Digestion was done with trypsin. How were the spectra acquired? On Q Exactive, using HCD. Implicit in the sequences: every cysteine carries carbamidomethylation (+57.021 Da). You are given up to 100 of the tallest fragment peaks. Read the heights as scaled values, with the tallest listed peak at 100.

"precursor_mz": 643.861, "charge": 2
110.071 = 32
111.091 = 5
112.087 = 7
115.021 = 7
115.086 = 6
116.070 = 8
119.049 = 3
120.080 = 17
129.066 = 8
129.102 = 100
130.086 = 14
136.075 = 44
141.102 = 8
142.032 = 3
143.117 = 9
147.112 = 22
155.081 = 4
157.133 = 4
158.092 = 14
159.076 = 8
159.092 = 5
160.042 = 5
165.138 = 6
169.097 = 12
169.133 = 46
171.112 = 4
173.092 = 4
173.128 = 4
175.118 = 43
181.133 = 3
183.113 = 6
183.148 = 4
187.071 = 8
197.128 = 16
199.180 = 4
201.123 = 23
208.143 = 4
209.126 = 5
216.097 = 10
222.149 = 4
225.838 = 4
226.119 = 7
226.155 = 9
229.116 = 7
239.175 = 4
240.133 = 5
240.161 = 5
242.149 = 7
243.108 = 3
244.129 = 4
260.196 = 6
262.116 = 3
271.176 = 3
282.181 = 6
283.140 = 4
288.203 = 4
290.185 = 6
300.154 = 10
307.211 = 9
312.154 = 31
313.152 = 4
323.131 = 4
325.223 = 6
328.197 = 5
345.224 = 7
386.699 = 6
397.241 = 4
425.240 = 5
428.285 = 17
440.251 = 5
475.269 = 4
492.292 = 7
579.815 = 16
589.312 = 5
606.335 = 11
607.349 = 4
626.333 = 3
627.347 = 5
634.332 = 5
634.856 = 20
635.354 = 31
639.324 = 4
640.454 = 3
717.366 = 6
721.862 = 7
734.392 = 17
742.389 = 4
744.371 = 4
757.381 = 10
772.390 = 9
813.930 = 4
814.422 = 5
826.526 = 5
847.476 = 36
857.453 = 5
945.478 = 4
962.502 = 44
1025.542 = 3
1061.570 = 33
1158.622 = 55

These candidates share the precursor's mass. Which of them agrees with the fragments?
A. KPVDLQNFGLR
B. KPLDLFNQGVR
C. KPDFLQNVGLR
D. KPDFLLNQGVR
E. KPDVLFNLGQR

KPVDLQNFGLR, choice A.

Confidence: 99%
Fragment annotation:
* 112.087 = immonium R-NH3
* 120.080 = immonium F
* 158.092 = y1-NH3
* 175.118 = y1
* 208.143 = b2-H2O
* 209.126 = b2-NH3
* 226.155 = b2
* 271.176 = y2-NH3
* 288.203 = y2
* 307.211 = b3-H2O
* 312.154 = int. PVD
* 325.223 = b3
* 328.197 = y3-NH3
* 345.224 = y3
* 425.240 = int. PVDL
* 440.251 = b4
* 475.269 = y4-NH3
* 492.292 = y4
* 579.815 = y10(2+)
* 589.312 = y5-NH3
* 606.335 = y5
* 634.856 = p-H2O(2+)
* 635.354 = p-NH3(2+)
* 717.366 = y6-NH3
* 734.392 = y6
* 847.476 = y7
* 945.478 = y8-NH3
* 962.502 = y8
* 1061.570 = y9
* 1158.622 = y10